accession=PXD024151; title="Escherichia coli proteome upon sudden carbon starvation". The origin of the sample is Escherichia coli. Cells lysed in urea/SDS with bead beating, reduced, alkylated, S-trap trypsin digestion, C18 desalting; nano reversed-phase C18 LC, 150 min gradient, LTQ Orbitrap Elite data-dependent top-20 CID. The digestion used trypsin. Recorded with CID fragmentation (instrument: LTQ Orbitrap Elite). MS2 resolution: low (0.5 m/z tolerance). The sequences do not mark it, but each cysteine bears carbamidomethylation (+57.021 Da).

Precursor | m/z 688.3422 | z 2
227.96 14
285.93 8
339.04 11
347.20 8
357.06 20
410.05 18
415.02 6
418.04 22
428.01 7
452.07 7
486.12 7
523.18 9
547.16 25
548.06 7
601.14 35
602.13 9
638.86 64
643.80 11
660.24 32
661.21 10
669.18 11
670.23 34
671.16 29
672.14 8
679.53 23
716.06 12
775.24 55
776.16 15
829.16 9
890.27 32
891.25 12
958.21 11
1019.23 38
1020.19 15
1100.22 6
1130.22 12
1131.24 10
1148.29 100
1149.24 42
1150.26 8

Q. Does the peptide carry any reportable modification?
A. None to report.

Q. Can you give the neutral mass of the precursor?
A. 1374.670 Da, i.e. (m/z − 1.00728) × 2.

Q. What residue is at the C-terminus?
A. Arginine, symbol R.

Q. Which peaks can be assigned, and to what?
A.
1148.29: y10+
638.86: y11++
775.24: y7+
1149.24: y10+ M+1
1019.23: y9+
601.14: b5+
890.27: y8+
660.24: y6+
547.16: y5+
418.04: y4+
357.06: b3+
776.16: y7+ M+1
1020.19: y9+ M+1
227.96: b2+
716.06: b6+
891.25: y8+ M+1
958.21: b8+
339.04: b3-H2O+
661.21: y6+ M+1
602.13: b5+ M+1
829.16: b7+
347.20: y3+
548.06: y5+ M+1
486.12: b4+
415.02: b7++
1100.22: b10+

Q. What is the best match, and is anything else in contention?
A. VKEEDDIEAATR
Conf.: high, 99%

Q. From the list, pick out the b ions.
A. b2, b3, b4, b5, b6, b7, b8 and b10.

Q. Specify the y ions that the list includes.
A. y3, y4, y5, y6, y7, y8, y9, y10 and y11.